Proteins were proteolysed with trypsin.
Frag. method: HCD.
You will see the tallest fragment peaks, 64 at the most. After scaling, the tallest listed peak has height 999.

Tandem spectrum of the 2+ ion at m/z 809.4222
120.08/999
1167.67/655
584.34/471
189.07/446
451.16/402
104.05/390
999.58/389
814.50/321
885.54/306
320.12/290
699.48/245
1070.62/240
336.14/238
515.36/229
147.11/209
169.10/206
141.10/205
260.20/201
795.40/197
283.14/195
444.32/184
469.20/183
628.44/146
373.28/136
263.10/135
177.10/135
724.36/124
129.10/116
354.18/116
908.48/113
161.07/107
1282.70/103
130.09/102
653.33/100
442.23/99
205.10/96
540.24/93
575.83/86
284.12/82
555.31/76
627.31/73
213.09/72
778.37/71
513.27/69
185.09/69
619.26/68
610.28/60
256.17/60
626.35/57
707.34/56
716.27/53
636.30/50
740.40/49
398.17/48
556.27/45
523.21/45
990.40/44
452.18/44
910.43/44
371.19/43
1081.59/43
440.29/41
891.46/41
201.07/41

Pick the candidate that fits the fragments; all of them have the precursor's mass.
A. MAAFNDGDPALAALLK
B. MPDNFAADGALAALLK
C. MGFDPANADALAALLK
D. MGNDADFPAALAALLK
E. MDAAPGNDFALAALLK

C (MGFDPANADALAALLK).

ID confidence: almost certain
Matched peaks: 120.08 -> F immonium, 1167.67 -> y12, 584.34 -> y12^2, 189.07 -> b2, 451.16 -> b4, 104.05 -> M immonium, 999.58 -> y10, 814.50 -> y8, 885.54 -> y9, 320.12 -> GFD internal, 699.48 -> y7, 1070.62 -> y11, 336.14 -> b3, 515.36 -> y5, 147.11 -> y1, 169.10 -> PA internal, 141.10 -> PA-28 internal, 260.20 -> y2, 283.14 -> PAN internal, 444.32 -> y4, 469.20 -> PANAD internal, 628.44 -> y6, 373.28 -> y3, 263.10 -> FD internal, 177.10 -> GF-28 internal, 129.10 -> y1-18, 354.18 -> PANA internal, 161.07 -> a2, 1282.70 -> y13, 130.09 -> y1-17, 205.10 -> GF internal, 540.24 -> PANADA internal, 575.83 -> y12-17^2, 284.12 -> DPA internal, 213.09 -> DP internal, 185.09 -> DP-28 internal, 619.26 -> b6, 256.17 -> ALA internal, 716.27 -> b7-17, 398.17 -> DPAN internal, 990.40 -> b10, 371.19 -> ADAL internal